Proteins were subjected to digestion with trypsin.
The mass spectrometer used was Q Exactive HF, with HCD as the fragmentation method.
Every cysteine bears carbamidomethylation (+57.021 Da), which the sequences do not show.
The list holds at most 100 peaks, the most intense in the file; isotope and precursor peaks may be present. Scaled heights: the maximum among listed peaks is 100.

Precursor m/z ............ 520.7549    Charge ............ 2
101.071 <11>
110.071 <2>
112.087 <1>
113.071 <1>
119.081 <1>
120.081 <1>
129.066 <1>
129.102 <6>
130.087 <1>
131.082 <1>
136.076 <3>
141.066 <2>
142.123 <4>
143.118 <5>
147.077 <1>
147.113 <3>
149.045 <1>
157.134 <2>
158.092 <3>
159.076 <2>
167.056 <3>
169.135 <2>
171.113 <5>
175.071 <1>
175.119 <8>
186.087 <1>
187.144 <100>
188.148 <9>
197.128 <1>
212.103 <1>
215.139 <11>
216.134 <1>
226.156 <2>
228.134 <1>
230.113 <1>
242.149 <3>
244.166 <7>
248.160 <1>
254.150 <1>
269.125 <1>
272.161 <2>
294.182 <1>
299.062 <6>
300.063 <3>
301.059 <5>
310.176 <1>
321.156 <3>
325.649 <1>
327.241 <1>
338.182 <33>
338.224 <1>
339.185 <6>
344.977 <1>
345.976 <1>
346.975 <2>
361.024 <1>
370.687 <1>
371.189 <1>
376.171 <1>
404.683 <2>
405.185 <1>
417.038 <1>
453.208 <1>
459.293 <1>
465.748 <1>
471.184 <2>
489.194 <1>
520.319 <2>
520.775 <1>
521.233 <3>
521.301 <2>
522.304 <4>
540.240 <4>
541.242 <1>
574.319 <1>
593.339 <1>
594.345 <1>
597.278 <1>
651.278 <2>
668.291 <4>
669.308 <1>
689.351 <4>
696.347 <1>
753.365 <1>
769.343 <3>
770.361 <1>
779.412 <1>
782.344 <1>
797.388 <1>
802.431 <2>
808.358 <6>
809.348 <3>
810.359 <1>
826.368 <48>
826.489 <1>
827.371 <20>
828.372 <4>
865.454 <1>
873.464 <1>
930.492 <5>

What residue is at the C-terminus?
The residue is arginine (R).

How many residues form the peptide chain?
Peptide length = 9 residues.

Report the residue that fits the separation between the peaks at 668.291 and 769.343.
Observed difference: 101.052. Matching residue: threonine (T). Residue mass: 101.048.

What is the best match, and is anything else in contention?
TIGTQSDYR (confident)

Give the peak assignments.
- imm Q, 101.071
- imm R-NH3, 112.087
- int GT-CO, 131.082
- imm Y, 136.076
- int GT-H2O, 141.066
- int IG-CO, 143.118
- y1-NH3, 158.092
- int GT, 159.076
- int IG, 171.113
- y1, 175.119
- a2, 187.144
- a2 iso1, 188.148
- b2-H2O, 197.128
- int TQ-H2O, 212.103
- b2, 215.139
- int TQ, 230.113
- a3, 244.166
- b3-H2O, 254.150
- b3, 272.161
- y2-NH3, 321.156
- y5-H2O^2, 325.649
- y2, 338.182
- y2 iso1, 339.185
- y6-H2O^2, 376.171
- y7-H2O^2, 404.683
- y7-H2O^2 iso1, 405.185
- y3, 453.208
- y4, 540.240
- y4 iso1, 541.242
- y5-NH3, 651.278
- y5, 668.291
- y6, 769.343
- y7-H2O, 808.358
- y7-NH3, 809.348
- y7-NH3 iso1, 810.359
- y7, 826.368
- y7 iso1, 827.371
- y7 iso2, 828.372